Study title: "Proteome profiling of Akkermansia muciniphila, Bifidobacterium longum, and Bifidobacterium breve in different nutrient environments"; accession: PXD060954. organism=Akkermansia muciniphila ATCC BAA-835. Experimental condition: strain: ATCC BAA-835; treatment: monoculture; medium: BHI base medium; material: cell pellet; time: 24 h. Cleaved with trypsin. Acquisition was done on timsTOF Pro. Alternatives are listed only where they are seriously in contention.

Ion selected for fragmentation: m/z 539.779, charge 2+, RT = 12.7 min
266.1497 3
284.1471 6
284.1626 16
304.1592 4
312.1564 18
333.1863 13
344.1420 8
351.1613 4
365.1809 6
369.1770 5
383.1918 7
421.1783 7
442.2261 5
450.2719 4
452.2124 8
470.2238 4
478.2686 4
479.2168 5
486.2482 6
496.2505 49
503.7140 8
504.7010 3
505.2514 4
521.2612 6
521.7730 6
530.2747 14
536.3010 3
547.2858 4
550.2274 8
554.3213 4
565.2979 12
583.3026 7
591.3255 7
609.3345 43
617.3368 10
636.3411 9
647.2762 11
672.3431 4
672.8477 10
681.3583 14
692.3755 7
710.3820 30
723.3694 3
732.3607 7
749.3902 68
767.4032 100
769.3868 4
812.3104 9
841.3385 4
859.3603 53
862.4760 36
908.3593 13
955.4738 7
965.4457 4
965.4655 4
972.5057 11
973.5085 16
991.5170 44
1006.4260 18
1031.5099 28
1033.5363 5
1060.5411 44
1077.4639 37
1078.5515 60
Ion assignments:
- y3 +GTR, 333.1863
- y4 +Y, 496.2505
- y5 +L, 609.3345
- y6 +T, 710.3820
- y7 +G, 767.4032
- y9 +Q(-nh3)I, 991.5170
- b3 +SQ(-nh3)I, 312.1564
- b4 +G, 369.1770
- b5 +T, 470.2238
- b6 +L, 583.3026
- y5-H2O, 591.3255
- y6-H2O, 692.3755
- y7-H2O, 749.3902
- y8-H2O, 862.4760
- y9-H2O, 973.5085
- b5-H2O, 452.2124
- b6-H2O, 565.2979
- a3, 284.1626
- a5, 442.2261
- precursor, 1078.5515
- int Q(-nh3)IGT, 383.1918
Candidate: SQ(-nh3)IGTLYGTR
Estimated confidence: favoured
Precursor neutral mass: 1077.543 Da